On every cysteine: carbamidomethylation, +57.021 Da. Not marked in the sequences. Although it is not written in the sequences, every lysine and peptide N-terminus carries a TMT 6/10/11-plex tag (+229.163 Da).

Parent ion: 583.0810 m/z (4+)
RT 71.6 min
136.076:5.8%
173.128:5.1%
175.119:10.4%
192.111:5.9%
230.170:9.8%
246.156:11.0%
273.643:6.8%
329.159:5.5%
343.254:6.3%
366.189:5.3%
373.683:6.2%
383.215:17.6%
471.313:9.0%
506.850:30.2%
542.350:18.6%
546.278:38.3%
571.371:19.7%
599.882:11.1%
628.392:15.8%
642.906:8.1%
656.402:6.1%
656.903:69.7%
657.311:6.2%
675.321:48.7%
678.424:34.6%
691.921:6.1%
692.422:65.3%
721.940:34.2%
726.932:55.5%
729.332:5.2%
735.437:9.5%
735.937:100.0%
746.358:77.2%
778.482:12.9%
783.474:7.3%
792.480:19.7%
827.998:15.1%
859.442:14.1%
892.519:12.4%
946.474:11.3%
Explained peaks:
mz,ion
175.12,y1 +R
246.16,y2 +A
383.22,y3 +H
192.11,y3²⁺
546.28,y4 +Y
273.64,y4²⁺
675.32,y5 +E
746.36,y6 +A
373.68,y6²⁺
859.44,y7 +L
946.47,y8 +S
343.25,b1 +L
471.31,b2 +Q
542.35,b3 +A
506.85,b5²⁺ +LK
571.37,b6²⁺ +E
599.88,b7²⁺ +G
628.39,b8²⁺ +G
656.90,b9²⁺ +G
692.42,b10²⁺ +A
735.94,b11²⁺ +S
792.48,b12²⁺ +L
828.00,b13²⁺ +A
892.52,b14²⁺ +E
366.19,y3-NH3
657.31,y5-H2O
329.16,y5-H2O²⁺
729.33,y6-NH3
726.93,b11-H2O²⁺
783.47,b12-H2O²⁺
136.08,imm(Y)
230.17,whole tag
Suggested sequence: LQALKEGGGASLAEYHAR
ID confidence: confident
Other possibilities: none
Modifications: only the fixed ones
Error: -0.3 ppm
Share of listed intensity explained: 86%
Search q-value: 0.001
Protein: Apolipoprotein A-I (APOA1, A0A8C0Q1U9)
Neutral mass: 2328.295 Da
Residues the ladder does not order: L4-K5

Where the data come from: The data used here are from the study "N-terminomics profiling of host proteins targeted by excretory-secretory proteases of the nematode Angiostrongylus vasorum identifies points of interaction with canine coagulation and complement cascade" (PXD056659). The study covers Canis lupus familiaris and Angiostrongylus vasorum. Recorded for this sample: material: serum; health: healthy; tmt channels: Angiostrongylus vasorum ESP-treated and PBS control, 5 dogs each; extract: post-polymer N-terminal peptides (TAILS). The peptides come from proteins digested with trypsin. Instrument used: Orbitrap Fusion Lumos. Fragmentation used: HCD.